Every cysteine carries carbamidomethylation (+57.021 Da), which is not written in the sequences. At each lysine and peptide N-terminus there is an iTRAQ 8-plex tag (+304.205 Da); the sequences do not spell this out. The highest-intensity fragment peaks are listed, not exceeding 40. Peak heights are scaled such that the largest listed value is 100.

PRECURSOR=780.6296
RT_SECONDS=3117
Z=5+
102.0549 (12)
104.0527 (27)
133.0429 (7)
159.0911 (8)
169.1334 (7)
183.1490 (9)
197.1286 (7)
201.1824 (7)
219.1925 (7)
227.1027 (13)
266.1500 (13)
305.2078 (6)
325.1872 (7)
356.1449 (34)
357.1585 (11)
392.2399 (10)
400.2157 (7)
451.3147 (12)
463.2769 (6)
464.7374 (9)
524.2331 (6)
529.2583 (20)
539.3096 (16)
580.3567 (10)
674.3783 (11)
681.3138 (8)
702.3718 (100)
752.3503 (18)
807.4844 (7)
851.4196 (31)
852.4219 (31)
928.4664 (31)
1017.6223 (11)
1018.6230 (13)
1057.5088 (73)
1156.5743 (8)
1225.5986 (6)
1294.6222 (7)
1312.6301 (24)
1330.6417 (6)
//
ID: SALQSINEWAAQTTDGKLPEVTKDVER (low)
Measured neutral mass: 3898.112 Da
Peak labels:
mz,ion
102.0549,imm(E)
159.0911,imm(W)
392.2399,b1
463.2769,b2
Probably mixed in: SCEAVPVCLPLNLEK, charge 3, m/z 779.76; its peaks: y1 451.3147, y2 580.3567, b3 681.3138, b4 752.3503, y4 807.4844, b5 851.4196, y6 1017.6223

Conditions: The sample derives from Capra hircus. The sample: strain: Anhui white goat; material: ovary; itraq mix: prepubertal and pubertal ovaries. Enzyme: trypsin. Acquisition was done on Q Exactive HF.